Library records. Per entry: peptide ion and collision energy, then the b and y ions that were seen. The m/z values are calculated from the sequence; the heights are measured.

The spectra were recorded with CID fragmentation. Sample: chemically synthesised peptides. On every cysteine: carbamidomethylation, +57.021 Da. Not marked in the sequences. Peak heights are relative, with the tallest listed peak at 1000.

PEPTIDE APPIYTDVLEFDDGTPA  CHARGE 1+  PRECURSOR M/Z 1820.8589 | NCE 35
542.297, 5 = b5 / 643.345, 14 = b6
758.372, 39 = b7 / 857.440, 81 = b8
964.426, 17 = y9 / 970.524, 114 = b9
1063.494, 15 = y10 / 1099.567, 234 = b10
1178.521, 13 = y11 / 1246.635, 252 = b11
1279.569, 10 = y12 / 1361.662, 191 = b12
1442.632, 8 = y13 / 1476.689, 264 = b13
1533.711, 103 = b14 / 1634.758, 1000 = b15
1652.769, 16 = y15 / 1731.811, 28 = b16
1749.822, 33 = y16

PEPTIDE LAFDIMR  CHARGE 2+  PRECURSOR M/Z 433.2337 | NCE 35
175.119, 23 = y1 / 185.128, 267 = b2
267.639, 1 = y4^2 / 306.159, 50 = y2
332.197, 46 = b3 / 341.173, 124 = y5^2
376.692, 11 = y6^2 / 419.243, 69 = y3
447.224, 32 = b4 / 534.270, 154 = y4
560.308, 29 = b5 / 681.339, 1000 = y5
691.348, 18 = b6 / 752.376, 94 = y6

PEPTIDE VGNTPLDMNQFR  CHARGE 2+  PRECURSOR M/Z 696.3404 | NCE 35
271.140, 26 = b3 / 322.187, 44 = y2
372.188, 142 = b4 / 450.246, 34 = y3
462.224, 3 = y7^2 / 469.241, 7 = b5
510.750, 169 = y8^2 / 561.274, 58 = y9^2
564.289, 144 = y4 / 582.325, 24 = b6
618.296, 28 = y10^2 / 646.806, 35 = y11^2
695.329, 1 = y5 / 697.352, 1 = b7
810.356, 180 = y6 / 828.392, 20 = b8
923.440, 54 = y7 / 942.435, 11 = b9
1020.493, 1000 = y8 / 1070.494, 19 = b10
1121.541, 57 = y9 / 1217.562, 16 = b11
1235.584, 4 = y10 / 1292.605, 5 = y11

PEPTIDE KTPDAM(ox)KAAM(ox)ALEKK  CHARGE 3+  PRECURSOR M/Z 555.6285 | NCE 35
230.150, 40 = b2 / 257.137, 13 = b5^2
259.171, 4 = y4^2 / 275.208, 69 = y2
327.203, 2 = b3 / 368.207, 4 = y6^2
394.702, 4 = b7^2 / 404.250, 9 = y3
430.221, 8 = b8^2 / 439.244, 15 = y8^2
442.230, 29 = b4 / 465.739, 7 = b9^2
503.292, 12 = y9^2 / 513.267, 94 = b5
517.334, 17 = y4 / 539.257, 30 = b10^2
574.776, 4 = b11^2 / 576.809, 5 = y10^2
588.372, 13 = y5 / 612.328, 100 = y11^2
631.318, 19 = b12^2 / 660.302, 17 = b6
669.841, 23 = y12^2 / 695.839, 188 = b13^2
718.368, 1000 = y13^2 / 735.407, 12 = y6
759.886, 255 = b14^2 / 768.892, 455 = y14^2
788.397, 9 = b7 / 806.444, 17 = y7
859.434, 4 = b8 / 877.481, 14 = y8
930.471, 1 = b9 / 1005.576, 4 = y9
1077.507, 3 = b10 / 1152.612, 1 = y10
1223.649, 1 = y11 / 1261.628, 1 = b12
1390.671, 1 = b13

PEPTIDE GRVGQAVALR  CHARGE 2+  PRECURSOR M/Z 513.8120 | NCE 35
175.119, 883 = y1 / 214.130, 235 = b2
265.176, 20 = y5^2 / 285.161, 124 = b6^2
288.203, 137 = y2 / 313.198, 57 = b3
329.206, 63 = y6^2 / 334.696, 56 = b7^2
359.240, 316 = y3 / 370.214, 164 = b8^2
370.220, 164 = b4 / 407.251, 90 = y8^2
426.756, 26 = b9^2 / 458.309, 344 = y4
485.301, 353 = y9^2 / 498.278, 620 = b5
529.346, 490 = y5 / 569.315, 236 = b6
657.404, 229 = y6 / 668.384, 615 = b7
714.426, 1000 = y7 / 739.421, 774 = b8
813.494, 921 = y8 / 852.505, 943 = b9
969.595, 2 = y9

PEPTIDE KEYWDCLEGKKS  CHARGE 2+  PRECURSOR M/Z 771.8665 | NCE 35
234.145, 42 = y2 / 258.145, 15 = b2
331.198, 1 = y6^2 / 362.240, 12 = y3
411.213, 6 = y7^2 / 419.261, 79 = y4
421.208, 48 = b3 / 468.726, 1 = y8^2
548.304, 37 = y5 / 561.766, 18 = y9^2
591.250, 8 = b9^2 / 607.287, 61 = b4
643.298, 97 = y10^2 / 655.298, 46 = b10^2
661.388, 36 = y6 / 707.819, 294 = y11^2
719.345, 1000 = b11^2 / 722.314, 351 = b5
821.419, 337 = y7 / 882.345, 21 = b6
936.445, 130 = y8 / 995.429, 82 = b7
1122.525, 137 = y9 / 1124.472, 302 = b8
1181.493, 126 = b9 / 1285.588, 155 = y10
1309.588, 312 = b10 / 1414.631, 70 = y11

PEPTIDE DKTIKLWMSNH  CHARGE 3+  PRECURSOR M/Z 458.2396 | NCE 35
156.077, 248 = y1 / 173.092, 14 = b3^2
179.079, 7 = y3^2 / 244.129, 244 = b2
244.600, 244 = y4^2 / 270.120, 50 = y2
337.639, 90 = y5^2 / 345.177, 80 = b3
350.224, 95 = b6^2 / 357.152, 218 = y3
394.181, 187 = y6^2 / 443.263, 325 = b7^2
458.229, 19 = y7^2 / 458.261, 19 = b4
488.192, 438 = y4 / 514.771, 239 = y8^2
552.299, 319 = b9^2 / 565.295, 1000 = y9^2
586.356, 130 = b5 / 609.321, 196 = b10^2
629.342, 56 = y10^2 / 674.271, 301 = y5
699.440, 47 = b6 / 787.356, 171 = y6
885.519, 11 = b7 / 915.451, 58 = y7
1016.560, 2 = b8 / 1028.535, 4 = y8
1103.592, 2 = b9 / 1129.582, 1 = y9
1217.635, 1 = b10